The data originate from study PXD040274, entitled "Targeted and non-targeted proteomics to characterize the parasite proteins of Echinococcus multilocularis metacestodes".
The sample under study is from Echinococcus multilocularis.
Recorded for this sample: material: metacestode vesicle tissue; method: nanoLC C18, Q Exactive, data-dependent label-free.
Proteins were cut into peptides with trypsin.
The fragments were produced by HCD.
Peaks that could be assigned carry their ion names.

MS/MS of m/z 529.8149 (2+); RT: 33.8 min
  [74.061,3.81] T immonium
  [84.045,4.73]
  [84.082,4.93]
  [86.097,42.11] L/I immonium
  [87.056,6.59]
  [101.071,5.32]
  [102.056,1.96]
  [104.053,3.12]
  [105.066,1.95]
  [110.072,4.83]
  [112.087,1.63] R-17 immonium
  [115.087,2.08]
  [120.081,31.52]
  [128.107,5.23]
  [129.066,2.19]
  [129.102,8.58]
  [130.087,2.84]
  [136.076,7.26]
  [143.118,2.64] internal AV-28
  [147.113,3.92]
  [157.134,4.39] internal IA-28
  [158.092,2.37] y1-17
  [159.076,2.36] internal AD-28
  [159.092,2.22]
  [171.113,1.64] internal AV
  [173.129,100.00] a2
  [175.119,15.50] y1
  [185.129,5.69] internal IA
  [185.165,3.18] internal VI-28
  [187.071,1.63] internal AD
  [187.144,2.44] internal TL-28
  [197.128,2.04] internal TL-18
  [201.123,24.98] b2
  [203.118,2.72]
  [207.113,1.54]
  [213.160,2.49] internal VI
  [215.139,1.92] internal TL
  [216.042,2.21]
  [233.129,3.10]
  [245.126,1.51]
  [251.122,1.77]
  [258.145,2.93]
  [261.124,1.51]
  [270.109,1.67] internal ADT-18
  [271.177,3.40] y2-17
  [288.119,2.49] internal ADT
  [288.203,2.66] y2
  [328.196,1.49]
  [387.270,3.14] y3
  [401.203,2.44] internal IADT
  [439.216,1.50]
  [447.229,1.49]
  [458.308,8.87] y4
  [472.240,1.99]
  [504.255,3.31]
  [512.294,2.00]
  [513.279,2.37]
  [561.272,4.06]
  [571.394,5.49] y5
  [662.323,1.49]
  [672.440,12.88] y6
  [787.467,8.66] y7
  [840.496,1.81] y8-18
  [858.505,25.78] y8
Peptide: SIADTLAVIR (prob. 99%)
Molecular formula: C46H83N13O15 | Calculated mass: 1057.6132 Da | Intensity explained: 69% | Bonds covered: 8 of 9 | Species: Echinococcus multilocularis | Measured neutral mass: 1057.615 Da